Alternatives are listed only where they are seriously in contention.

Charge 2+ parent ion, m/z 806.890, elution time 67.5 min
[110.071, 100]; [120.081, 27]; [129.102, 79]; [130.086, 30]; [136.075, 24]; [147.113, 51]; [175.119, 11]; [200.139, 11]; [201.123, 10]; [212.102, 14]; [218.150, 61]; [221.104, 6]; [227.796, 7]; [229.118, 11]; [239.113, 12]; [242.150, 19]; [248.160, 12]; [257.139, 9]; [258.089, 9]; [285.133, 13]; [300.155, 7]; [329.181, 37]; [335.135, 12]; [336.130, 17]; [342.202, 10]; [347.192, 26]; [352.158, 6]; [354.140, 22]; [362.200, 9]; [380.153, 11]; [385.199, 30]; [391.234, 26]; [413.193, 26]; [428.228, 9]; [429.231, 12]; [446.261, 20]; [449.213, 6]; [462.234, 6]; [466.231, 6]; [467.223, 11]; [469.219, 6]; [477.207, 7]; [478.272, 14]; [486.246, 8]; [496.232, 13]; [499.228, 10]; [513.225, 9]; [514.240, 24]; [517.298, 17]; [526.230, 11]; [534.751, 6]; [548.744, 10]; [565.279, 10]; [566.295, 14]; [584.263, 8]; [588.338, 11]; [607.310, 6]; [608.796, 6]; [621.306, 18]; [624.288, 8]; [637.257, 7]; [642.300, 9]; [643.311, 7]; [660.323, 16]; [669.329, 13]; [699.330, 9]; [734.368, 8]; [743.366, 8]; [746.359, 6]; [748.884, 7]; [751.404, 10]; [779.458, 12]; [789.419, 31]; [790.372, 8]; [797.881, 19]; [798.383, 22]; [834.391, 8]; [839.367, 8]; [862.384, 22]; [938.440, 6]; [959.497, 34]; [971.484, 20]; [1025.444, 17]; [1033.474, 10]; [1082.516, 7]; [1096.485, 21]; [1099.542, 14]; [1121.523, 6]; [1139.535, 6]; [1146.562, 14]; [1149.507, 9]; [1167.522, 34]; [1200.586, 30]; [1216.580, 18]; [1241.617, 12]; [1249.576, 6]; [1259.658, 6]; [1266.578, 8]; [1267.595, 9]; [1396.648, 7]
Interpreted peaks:
Imm-H 110.071
Imm-F 120.081
y1-H2O 129.102
y1-NH3 130.086
Imm-Y 136.075
y1 147.113
y2-H2O 200.139
y2-NH3 201.123
y2 218.150
internal-HT-H2O 221.104
internal-VE 229.118
internal-HT 239.113
internal-AAV 242.150
internal-FH-CO 257.139
internal-FH 285.133
internal-AVE 300.155
y3-H2O 329.181
y3 347.192
a4 385.199
b4 413.193
y4-NH3 429.231
y4 446.261
y9++ 486.246
b5-H2O 496.232
b9++ 513.225
b5 514.240
y5 517.298
b10++ 548.744
b11++ 584.263
y6 588.338
b6-H2O 624.288
b6 642.300
y12-H2O++ 660.323
y12++ 669.329
y7-NH3 734.368
y7 751.404
precursor-H2O++ 797.881
precursor-NH3++ 798.383
a8 834.391
b8 862.384
y9 971.484
b9 1025.444
y10-NH3 1082.516
b10 1096.485
y10 1099.542
b11-H2O 1149.507
b11 1167.522
y11 1200.586
Top hit: GAFHTQGYYAAVEAK
Confidence: very strong, 99%
Other possibilities: n/a
Modifications: none
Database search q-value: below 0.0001
Order not fixed by the main ion series: G1-F3, G7-Y8

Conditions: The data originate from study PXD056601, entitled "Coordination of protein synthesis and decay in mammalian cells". Organism of origin: Mus musculus. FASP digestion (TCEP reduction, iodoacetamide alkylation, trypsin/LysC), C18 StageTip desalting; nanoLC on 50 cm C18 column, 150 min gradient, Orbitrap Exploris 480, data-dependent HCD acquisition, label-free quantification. enzyme=trypsin. The spectra come from Orbitrap Exploris 480, and fragmentation was by HCD.